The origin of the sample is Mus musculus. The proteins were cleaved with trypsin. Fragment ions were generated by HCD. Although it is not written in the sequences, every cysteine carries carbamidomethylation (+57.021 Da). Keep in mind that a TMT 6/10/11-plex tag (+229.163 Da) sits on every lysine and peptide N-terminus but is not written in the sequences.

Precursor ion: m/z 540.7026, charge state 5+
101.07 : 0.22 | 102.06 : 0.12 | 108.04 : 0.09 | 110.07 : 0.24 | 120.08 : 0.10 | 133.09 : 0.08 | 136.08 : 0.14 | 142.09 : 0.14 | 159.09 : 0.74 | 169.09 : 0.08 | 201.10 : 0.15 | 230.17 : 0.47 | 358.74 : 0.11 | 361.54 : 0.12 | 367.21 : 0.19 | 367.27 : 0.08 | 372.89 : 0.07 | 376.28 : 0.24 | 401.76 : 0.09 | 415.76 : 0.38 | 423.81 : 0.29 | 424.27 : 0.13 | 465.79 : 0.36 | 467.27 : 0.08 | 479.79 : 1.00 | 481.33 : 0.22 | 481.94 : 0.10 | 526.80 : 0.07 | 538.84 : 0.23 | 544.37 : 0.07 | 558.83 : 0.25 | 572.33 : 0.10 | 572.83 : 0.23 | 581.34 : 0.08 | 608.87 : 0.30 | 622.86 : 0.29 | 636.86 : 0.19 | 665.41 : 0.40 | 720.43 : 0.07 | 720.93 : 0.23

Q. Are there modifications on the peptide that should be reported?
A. Yes, list phosphorylation on S8.

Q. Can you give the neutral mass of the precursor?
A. Evaluating 5 × (m/z − 1.00728) gives 2698.477 Da.

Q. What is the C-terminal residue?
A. Residue: lysine (K).

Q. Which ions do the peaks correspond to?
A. y1 at 376.28 | y2(2+) at 367.27 | y3(2+) at 423.81 | y4(2+) at 481.33 | y5(2+) at 538.84 | b2(2+) at 358.74 | b3(2+) at 415.76 | b4(2+) at 479.79 | b5(2+) at 572.83 | b6(2+) at 636.86 | y7-98(2+) at 608.87 | y8-98(2+) at 665.41 | Q immonium at 101.07 | E immonium at 102.06 | W immonium at 159.09 | intact tag at 230.17

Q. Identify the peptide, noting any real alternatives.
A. EKNQWQLS[+79.9663]ADDLKK
Est. probability: 99%

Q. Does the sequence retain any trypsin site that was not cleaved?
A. Missed sites: 2, after K2 and K13.

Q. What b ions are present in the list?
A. b2, b3, b4, b5 and b6.

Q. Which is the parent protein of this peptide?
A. 2',3'-cyclic-nucleotide 3'-phosphodiesterase (Cnp, P16330), residues 162 to 175.